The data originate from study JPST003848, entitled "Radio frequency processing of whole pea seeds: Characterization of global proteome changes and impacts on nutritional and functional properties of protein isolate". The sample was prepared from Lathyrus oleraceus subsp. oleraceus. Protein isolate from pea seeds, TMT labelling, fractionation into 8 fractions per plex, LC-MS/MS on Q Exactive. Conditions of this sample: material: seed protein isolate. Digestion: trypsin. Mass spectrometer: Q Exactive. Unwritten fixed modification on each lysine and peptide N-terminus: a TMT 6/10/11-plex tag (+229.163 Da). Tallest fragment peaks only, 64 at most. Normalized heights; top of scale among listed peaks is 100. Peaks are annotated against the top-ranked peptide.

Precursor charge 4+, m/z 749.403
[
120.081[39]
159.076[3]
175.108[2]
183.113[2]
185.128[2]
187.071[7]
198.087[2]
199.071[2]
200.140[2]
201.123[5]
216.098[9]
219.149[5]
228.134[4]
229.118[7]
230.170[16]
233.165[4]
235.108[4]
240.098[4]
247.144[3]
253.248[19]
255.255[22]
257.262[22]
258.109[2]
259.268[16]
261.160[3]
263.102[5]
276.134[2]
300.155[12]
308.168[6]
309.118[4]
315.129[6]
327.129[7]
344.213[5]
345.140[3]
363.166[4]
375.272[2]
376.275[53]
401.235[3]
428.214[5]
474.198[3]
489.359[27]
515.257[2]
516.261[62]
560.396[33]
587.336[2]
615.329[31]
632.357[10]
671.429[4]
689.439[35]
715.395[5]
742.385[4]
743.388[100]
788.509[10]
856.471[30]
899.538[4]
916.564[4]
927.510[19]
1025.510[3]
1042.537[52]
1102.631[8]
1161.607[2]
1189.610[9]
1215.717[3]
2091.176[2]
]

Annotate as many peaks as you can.
y1	376.275
y2	489.359
y3	560.396
y4	689.439
y5	788.509
y6	916.564
y8	1102.631
y9	1215.717
b1	344.213
b2	401.235
b3	516.261
b4	615.329
b5	743.388
b6	856.471
b7	927.510
b8	1042.537
b9	1189.610
y4-H2O	671.429
y6-NH3	899.538
b8-NH3	1025.510
a4	587.336
a5	715.395
a9	1161.607
AD-CO internal	159.076
LA internal	185.128
AD internal	187.071
SQ-H2O internal	198.087
VQ-CO internal	200.140
VE-CO internal	201.123
SQ internal	216.098
FV-CO internal	219.149
VQ internal	228.134
VE internal	229.118
FL-CO internal	233.165
DF-CO internal	235.108
EQ-H2O internal	240.098
FV internal	247.144
EQ internal	258.109
FL internal	261.160
DF internal	263.102
QF internal	276.134
LAD internal	300.155
GEQ internal	315.129
ESQ-H2O internal	327.129
ESQ internal	345.140
SQF internal	363.166
QLAD internal	428.214
immonium F	120.081
whole tag	230.170

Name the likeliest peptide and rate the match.
NGDVQLADFVESQFLGEQVEAIK [confident, 99%]

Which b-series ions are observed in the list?
b1, b2, b3, b4, b5, b6, b7, b8 and b9.